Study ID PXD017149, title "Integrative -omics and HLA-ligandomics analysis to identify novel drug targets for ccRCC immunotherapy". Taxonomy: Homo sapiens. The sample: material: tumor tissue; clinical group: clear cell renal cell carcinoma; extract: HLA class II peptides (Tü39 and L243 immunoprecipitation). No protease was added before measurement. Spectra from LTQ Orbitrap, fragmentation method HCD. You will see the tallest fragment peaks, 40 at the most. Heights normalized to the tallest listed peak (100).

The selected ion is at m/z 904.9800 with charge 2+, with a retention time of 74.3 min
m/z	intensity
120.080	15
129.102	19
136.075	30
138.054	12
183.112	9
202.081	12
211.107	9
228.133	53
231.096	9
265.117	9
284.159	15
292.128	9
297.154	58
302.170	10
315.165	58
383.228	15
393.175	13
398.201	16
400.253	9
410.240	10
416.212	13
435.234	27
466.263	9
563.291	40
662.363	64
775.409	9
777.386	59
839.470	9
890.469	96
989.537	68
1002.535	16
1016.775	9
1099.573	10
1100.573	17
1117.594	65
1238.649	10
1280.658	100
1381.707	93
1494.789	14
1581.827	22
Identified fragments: 435.23 = y3 | 563.29 = y4 | 662.36 = y5 | 777.39 = y6 | 890.47 = y7 | 989.54 = y8 | 1117.59 = y9 | 1280.66 = y10 | 1381.71 = y11 | 1494.79 = y12 | 1581.83 = y13 | 228.13 = b2 | 315.17 = b3 | 1100.57 = y9-NH3 | 211.11 = b2-NH3 | 297.15 = b3-H2O | 410.24 = b4-H2O | 202.08 = internal-NS | 265.12 = internal-TY | 284.16 = internal-SLT-H2O | 292.13 = internal-YQ | 302.17 = internal-SLT | 393.18 = internal-TYQ | 416.21 = internal-NSLT | 136.08 = imm. Y
Possible peptides: {"LNSLTYQVLDVQRYP": 0.99}
Modified residues: none; Formula: C82H129N21O25; Precursor mass error: -0.8 ppm; Bond coverage: 11 of 14; Organism: Homo sapiens; Order taken from the database: L1-N2, R13-P15